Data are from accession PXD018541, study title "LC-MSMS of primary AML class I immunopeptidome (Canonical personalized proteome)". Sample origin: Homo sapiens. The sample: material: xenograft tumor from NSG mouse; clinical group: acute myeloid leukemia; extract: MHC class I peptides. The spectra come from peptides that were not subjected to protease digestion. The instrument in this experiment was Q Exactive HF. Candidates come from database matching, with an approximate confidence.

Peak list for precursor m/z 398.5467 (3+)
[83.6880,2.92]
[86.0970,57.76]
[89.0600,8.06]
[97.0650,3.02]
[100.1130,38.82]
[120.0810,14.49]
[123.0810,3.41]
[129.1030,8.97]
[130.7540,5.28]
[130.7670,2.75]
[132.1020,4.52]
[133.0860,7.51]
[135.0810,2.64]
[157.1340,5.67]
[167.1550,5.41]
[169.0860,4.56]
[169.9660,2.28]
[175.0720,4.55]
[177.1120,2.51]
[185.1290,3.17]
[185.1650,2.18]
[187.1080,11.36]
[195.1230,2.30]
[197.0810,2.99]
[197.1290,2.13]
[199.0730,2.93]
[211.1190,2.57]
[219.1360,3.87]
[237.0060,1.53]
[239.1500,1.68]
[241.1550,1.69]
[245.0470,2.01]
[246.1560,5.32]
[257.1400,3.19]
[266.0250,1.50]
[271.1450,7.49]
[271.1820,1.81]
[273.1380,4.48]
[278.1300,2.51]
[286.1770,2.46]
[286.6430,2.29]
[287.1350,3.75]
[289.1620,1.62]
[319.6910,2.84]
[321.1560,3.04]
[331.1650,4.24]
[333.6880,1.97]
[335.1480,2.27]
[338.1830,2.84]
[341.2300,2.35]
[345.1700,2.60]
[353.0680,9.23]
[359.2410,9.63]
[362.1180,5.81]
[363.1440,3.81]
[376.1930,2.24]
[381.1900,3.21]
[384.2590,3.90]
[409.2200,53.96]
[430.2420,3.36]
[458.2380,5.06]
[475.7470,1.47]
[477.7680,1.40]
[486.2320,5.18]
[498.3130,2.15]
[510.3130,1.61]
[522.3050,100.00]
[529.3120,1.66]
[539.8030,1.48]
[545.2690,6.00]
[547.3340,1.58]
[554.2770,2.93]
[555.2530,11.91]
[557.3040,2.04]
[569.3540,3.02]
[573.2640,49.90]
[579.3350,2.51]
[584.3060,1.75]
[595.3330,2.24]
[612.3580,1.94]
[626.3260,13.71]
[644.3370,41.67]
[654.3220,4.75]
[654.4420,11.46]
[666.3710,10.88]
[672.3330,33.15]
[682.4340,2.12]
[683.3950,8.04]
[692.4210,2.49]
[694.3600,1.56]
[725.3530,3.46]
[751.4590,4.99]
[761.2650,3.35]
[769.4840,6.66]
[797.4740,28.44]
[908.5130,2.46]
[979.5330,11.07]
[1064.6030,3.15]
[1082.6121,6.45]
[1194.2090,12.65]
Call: DVRDSVLARY (99%)
Mods: none
Chemical formula: C51H84N16O17
Calculated monoisotopic mass: 1192.6200 Da
Intensity explained: 52%
Cleavages seen: 7 of 9
From protein: Guanine nucleotide-binding protein subunit alpha-15 (GNA15, P30679)
Protein positions: 358-367
Order not fixed by the main ion series: R3-D4, R9-Y10
Annotation: imm. L/I = 86.0970, int LA-28 = 157.1340, int LA = 185.1290, a2 = 187.1080, b5-18(2+) = 278.1300, b5(2+) = 287.1350, y2-17 = 321.1560, y2 = 338.1830, int LAR = 341.2300, y3 = 409.2200, a4 = 458.2380, b4 = 486.2320, y4 = 522.3050, y9(2+) = 539.8030, a5 = 545.2690, b5-18 = 555.2530, b5 = 573.2640, a6 = 644.3370, b6-18 = 654.3220, b6 = 672.3330, y8 = 979.5330